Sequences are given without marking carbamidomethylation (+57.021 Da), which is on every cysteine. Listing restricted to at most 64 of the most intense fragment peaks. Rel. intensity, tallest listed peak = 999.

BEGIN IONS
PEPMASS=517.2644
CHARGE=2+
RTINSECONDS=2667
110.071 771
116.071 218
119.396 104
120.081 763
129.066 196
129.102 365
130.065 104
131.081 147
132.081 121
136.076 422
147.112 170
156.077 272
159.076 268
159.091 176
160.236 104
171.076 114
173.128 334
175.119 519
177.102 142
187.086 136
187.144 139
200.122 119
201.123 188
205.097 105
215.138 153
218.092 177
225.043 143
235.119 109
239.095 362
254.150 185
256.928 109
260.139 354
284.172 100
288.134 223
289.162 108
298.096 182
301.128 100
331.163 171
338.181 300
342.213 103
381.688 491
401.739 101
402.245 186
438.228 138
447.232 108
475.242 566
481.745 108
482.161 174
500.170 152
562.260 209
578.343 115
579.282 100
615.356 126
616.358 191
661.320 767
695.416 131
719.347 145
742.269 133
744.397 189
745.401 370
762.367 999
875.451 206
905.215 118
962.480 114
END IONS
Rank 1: ASITWHYR
Conf.: 99%
Modified residues: none | Molecular formula: C48H68N14O12 | Monoisotopic mass: 1032.5141 Da | Precursor mass error: +0.1 ppm | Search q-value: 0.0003 | From protein: Trehalose 6-phosphate phosphatase (A0A0F7SS07) | Protein's organism: Phaffia rhodozyma | Precursor neutral mass: 1032.514 Da
Fragment matches: y1 175.119, y2 338.181, y3 475.242, y4 661.320, y4^2 331.163, y5 762.367, y5^2 381.688, y6 875.451, y6^2 438.228, y7 962.480, y7^2 481.745, b2 159.076, b3-H2O 254.150, a2 131.081, internal SI-CO 173.128, internal IT-CO 187.144, internal SI 201.123, internal IT 215.138, internal TW-CO 260.139, internal TW 288.134, internal HY 301.128, immonium H 110.071, immonium Y 136.076, immonium W 159.091

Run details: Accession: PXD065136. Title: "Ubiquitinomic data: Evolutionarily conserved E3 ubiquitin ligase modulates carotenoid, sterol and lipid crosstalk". The sample was taken from Phaffia rhodozyma. Peptides were produced with trypsin as the protease. The mass spectrometer used was Q Exactive HF-X, with HCD as the fragmentation method.